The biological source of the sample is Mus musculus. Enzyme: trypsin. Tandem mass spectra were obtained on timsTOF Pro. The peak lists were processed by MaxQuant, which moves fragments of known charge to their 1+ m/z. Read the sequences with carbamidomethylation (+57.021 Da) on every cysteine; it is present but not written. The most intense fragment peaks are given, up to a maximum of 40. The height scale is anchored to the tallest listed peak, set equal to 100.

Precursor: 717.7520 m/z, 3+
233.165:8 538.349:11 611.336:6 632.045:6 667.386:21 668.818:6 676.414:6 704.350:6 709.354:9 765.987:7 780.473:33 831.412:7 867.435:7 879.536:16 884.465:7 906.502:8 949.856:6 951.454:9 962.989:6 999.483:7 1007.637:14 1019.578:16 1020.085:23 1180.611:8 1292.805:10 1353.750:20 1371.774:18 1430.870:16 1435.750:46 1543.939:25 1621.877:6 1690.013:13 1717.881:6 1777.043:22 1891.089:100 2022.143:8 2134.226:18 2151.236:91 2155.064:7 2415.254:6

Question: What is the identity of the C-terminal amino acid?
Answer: Arginine, written R.

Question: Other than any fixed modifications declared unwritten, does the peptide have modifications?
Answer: No, none to report.

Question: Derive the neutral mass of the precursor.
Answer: The value is 2150.234 Da, the product of (m/z − 1.00728) and 3.

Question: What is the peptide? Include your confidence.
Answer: IFNSFLHTALKVLEILHR
Estimated confidence: very high

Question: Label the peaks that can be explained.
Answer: a2 233.165, y4 538.349, y5 667.386, y6 780.473, y7 879.536, y8 1007.637, y17++ 1019.578, y17++ 13C 1020.085, y11 1292.805, b12-H2O 1353.750, b12 1371.774, y14 1690.013, y15 1777.043, y16 1891.089, precursor 2151.236

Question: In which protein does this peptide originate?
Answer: Probable E3 ubiquitin-protein ligase HERC4 (Herc4, Q6PAV2), residues 585 to 602.

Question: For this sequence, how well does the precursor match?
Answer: Error -1.0 ppm vs. calculated m/z 717.7528.

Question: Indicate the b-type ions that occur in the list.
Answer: b12.